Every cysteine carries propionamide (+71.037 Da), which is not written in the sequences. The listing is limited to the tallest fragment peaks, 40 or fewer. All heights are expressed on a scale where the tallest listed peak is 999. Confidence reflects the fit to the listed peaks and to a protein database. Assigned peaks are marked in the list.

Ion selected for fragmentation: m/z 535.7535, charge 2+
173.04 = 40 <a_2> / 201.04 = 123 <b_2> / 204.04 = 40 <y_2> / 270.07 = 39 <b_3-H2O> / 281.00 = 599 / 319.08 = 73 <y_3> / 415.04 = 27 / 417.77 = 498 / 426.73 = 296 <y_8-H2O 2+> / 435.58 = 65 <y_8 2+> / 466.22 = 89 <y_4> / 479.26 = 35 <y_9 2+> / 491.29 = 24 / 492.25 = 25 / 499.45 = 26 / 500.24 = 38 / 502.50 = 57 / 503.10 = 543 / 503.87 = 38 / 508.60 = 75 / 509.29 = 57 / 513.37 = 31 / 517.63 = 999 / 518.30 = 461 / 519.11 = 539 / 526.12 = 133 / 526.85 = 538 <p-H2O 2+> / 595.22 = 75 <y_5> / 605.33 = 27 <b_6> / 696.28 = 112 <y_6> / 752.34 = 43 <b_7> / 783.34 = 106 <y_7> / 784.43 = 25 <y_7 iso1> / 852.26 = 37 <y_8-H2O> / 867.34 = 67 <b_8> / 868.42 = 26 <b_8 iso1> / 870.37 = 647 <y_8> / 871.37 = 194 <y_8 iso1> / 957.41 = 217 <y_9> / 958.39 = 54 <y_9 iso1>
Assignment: ISSSTEFN(deam)GK
Chance of being right: 0.99
Mods: deamidation on N8
Calculated mass: 1069.4928 Da
Error: -0.3 ppm
Bonds covered: 8 of 9
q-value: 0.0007
Protein: Flagellin (fliC, Q18CX7)
Location: 124-133
Observed mass: 1069.492 Da

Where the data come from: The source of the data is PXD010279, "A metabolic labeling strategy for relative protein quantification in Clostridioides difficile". Sampled organism(s): Clostridioides difficile 630. Experimental condition: strain: 630Δerm; material: cells; extract: cytosolic protein fraction; medium: brain heart infusion (BHI) complex medium; time: late exponential phase; internal standard: 15N-labelled cells grown on 15N-CDCM. Proteins were cut into peptides with trypsin. The instrument in this experiment was LTQ Orbitrap Velos; ions were fragmented by CID. Fragment m/z values are accurate only to about 0.5.